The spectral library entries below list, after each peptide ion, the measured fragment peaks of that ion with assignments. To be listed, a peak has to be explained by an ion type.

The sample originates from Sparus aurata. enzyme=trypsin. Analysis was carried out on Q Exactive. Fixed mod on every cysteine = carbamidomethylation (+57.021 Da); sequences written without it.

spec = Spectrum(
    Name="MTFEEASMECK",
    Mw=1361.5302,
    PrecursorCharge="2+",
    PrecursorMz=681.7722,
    mz=[104.053, 120.080, 205.100, 307.142, 983.373, 854.331, 725.292, 129.102, 654.255, 1130.441, 215.084, 233.094, 147.112, 418.172, 102.055, 436.184, 567.225, 362.152, 130.086, 965.363, 836.321, 378.164, 1231.482],
    rel_int=[100, 89, 52, 49, 49, 37, 37, 37, 35, 35, 34, 30, 29, 20, 19, 18, 18, 16, 14, 12, 10, 9, 9],
    assignment=["immonium M", "immonium F", "a2", "y2", "y8", "y7", "y6", "y1-H2O", "y5", "y9", "b2-H2O", "b2", "y1", "y3-H2O", "immonium E", "y3", "y4", "b3-H2O", "y1-NH3", "y8-H2O", "y7-H2O", "int. TFE", "y10"]
)
Confidence: very high, 99%